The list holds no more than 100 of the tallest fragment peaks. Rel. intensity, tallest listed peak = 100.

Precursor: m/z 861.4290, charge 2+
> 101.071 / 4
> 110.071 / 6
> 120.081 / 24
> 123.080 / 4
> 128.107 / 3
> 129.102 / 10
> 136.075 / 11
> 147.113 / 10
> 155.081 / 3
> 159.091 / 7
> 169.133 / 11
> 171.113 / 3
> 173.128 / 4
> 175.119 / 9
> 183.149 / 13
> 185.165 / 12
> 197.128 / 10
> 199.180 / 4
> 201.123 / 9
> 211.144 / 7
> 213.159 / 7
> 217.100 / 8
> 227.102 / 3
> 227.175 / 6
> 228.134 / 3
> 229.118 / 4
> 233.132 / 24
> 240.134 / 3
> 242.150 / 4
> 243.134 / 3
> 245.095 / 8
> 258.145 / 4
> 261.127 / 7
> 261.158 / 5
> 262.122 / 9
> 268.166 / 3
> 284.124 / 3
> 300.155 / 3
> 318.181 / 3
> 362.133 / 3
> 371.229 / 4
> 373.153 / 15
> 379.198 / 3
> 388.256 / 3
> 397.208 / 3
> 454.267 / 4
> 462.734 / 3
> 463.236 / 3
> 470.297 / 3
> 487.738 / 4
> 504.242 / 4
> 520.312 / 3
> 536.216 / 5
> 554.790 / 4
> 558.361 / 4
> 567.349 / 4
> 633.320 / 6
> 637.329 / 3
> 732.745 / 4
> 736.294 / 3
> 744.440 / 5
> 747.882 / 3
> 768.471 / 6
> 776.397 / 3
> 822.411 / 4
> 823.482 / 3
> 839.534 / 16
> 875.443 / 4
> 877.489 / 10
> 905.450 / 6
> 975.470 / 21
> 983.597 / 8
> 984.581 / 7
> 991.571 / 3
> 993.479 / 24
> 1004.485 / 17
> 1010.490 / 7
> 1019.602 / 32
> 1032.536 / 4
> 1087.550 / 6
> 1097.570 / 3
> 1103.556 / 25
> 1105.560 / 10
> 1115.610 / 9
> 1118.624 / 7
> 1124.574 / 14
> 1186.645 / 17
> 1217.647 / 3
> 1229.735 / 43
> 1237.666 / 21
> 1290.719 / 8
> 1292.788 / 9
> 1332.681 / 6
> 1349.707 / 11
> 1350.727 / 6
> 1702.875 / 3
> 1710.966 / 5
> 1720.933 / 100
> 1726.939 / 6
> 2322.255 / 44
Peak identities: 147.113 = y_1, 388.256 = y_3, 558.361 = y_5, 744.440 = y_6, 1115.610 = y_9, 1186.645 = y_10, 1349.707 = y_11, 245.095 = b_2, 373.153 = b_3, 536.216 = b_4, 736.294 = b_6, 129.102 = y_1-H2O, 258.145 = y_2-NH3, 371.229 = y_3-NH3, 1332.681 = y_11-NH3, 217.100 = a_2, 101.071 = Imm-Q, 136.075 = Imm-Y, 159.091 = Imm-W
Likeliest peptide: (+26)-M(ox)AQYAEELWGLLQK, 40%; something unlisted, 60%

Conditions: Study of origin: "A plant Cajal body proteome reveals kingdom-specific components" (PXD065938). organism=Nicotiana benthamiana. The study isolates plant Cajal bodies from Nicotiana benthamiana leaves by fluorescence-activated nuclei and particle sorting of coilin-GFP-labelled particles and profiles them by label-free proteomics against nuclear input and negative-control samples. TurboID proximity labelling with Cajal body proteins as baits, against free TurboID, complements the isolated proteome. The deposited runs are search-engine peak list partitions, each pooling spectra from all samples of one experiment. Conditions of this sample: material: leaf nuclear fractions and isolated Cajal bodies; extract: fluorescence-activated sorted nuclei and particles, crosslink reversed; method: label-free, Orbitrap Exploris 480, top20 HCD; pooled peak list. The protease here was trypsin. Multiply charged fragments may be listed at their singly charged m/z, since the data were charge-deconvoluted.